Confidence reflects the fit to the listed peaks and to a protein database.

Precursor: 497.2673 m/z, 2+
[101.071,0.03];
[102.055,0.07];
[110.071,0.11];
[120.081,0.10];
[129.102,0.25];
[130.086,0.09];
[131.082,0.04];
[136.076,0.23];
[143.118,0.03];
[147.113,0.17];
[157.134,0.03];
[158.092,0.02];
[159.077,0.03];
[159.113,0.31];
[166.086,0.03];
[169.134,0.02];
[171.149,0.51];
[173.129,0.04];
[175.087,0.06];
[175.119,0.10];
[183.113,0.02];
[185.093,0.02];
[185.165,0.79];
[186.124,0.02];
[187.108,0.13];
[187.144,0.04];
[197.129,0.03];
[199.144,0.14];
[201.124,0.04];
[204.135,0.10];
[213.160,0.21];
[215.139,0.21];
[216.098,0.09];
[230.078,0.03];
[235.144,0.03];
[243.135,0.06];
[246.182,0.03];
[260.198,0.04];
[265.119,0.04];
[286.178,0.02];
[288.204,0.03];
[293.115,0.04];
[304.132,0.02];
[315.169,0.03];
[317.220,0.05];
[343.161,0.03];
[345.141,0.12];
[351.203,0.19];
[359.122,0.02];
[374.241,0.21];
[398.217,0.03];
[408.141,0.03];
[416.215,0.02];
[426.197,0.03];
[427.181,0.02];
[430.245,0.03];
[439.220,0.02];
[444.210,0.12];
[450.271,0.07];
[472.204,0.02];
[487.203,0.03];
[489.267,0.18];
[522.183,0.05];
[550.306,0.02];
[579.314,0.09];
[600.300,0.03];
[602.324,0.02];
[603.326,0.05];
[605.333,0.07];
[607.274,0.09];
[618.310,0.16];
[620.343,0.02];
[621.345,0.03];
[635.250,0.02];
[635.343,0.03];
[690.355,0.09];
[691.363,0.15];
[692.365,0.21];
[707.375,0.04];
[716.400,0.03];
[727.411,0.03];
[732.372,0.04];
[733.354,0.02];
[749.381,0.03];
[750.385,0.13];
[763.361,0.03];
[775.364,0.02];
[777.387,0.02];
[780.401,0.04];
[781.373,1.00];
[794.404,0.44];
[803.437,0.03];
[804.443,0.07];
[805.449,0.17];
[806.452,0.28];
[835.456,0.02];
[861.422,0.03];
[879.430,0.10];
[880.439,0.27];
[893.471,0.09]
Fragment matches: 102.055 (Imm-E); 129.102 (y1-H2O); 130.086 (y1-NH3); 136.076 (Imm-Y); 147.113 (y1); 185.165 (a2); 213.160 (b2); 230.078 (int. DGG); 260.198 (y2); 317.220 (y3); 343.161 (int. DGGI); 359.122 (int. EDGG); 374.241 (y4); 408.141 (int. YED); 489.267 (y5); 600.300 (y6-H2O); 618.310 (y6); 763.361 (y7-H2O); 781.373 (y7); 880.439 (y8)
Best match: IVYEDGGIK
Reliability: 99%
Mods: none | Elemental formula: C45H72N10O15 | Error: +2.2 ppm | Explained intensity: 40% | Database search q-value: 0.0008 | Measured neutral mass: 992.520 Da | Order not shown by the fragments: none

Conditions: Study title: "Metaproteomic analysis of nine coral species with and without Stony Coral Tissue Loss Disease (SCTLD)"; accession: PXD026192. The sample: organism: Meandrina meandrites; material: coral nubbin (tissue with skeleton). Proteolysis: trypsin. The spectra were recorded on Orbitrap Fusion Lumos.